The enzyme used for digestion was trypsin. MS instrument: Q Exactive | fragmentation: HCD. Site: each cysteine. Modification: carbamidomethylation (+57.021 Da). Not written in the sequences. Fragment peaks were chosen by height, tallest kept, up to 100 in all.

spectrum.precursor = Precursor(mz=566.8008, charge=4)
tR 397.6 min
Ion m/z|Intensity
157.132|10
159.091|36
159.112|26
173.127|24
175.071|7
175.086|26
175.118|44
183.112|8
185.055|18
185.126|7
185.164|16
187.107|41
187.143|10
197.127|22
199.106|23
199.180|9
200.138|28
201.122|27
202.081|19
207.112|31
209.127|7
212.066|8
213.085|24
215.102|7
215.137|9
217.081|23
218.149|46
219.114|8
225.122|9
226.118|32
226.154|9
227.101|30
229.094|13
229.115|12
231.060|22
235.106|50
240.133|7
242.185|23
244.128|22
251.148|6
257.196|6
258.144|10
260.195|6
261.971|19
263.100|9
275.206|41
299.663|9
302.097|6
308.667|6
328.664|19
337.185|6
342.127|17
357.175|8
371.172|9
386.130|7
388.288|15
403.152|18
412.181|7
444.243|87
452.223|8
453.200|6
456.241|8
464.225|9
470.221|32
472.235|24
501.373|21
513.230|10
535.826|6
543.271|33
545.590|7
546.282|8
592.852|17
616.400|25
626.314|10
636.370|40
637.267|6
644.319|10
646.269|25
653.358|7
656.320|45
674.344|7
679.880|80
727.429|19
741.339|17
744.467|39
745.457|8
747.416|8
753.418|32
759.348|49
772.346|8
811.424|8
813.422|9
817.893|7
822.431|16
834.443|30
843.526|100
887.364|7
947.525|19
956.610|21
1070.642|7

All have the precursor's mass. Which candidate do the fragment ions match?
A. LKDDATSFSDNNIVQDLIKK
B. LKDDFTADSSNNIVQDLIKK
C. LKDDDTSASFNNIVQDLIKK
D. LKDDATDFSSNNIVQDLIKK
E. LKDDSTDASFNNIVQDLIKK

Option D, LKDDATDFSSNNIVQDLIKK.

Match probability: 99%
Fragment ions: 242.185 -> b2, 257.196 -> y2-H2O, 275.206 -> y2, 302.097 -> DDA internal, 357.175 -> QDL internal, 371.172 -> b7-H2O^2, 388.288 -> y3, 403.152 -> SSNN internal, 444.243 -> a4, 456.241 -> IVQD internal, 472.235 -> b4, 501.373 -> y4, 535.826 -> y9^2, 543.271 -> b5, 592.852 -> y10^2, 616.400 -> y5, 626.314 -> b6-H2O, 636.370 -> y11^2, 644.319 -> b6, 646.269 -> b12-NH3^2, 679.880 -> y12^2, 727.429 -> y6-NH3, 741.339 -> b7-H2O, 744.467 -> y6, 753.418 -> y13^2, 759.348 -> b7, 843.526 -> y7, 956.610 -> y8, 1070.642 -> y9